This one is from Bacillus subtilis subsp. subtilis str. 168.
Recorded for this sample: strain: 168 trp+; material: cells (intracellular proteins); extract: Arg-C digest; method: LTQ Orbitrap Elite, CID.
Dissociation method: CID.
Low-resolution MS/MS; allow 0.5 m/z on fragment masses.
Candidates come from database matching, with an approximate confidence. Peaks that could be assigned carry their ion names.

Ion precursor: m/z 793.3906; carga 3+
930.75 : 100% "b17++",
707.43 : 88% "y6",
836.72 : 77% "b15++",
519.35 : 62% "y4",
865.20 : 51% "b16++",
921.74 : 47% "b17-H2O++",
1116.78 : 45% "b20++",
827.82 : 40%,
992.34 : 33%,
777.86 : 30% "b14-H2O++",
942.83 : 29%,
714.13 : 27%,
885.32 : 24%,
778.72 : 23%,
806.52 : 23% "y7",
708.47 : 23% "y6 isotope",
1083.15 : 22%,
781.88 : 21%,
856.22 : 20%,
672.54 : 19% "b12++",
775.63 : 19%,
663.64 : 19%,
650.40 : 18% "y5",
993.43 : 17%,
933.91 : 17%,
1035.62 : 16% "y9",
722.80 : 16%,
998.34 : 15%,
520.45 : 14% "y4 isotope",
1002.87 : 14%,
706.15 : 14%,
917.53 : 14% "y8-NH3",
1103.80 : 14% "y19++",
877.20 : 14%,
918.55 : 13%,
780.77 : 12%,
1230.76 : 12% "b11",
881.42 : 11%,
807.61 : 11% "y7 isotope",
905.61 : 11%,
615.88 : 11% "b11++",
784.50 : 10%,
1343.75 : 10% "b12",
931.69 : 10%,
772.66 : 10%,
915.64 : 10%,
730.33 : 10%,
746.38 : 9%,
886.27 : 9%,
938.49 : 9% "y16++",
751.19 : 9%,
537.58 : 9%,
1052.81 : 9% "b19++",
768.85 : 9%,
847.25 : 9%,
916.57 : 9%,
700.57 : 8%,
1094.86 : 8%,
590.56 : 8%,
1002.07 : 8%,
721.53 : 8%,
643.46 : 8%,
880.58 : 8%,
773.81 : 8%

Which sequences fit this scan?
* TANTDEEARELLTQVGMPFQK | 0.99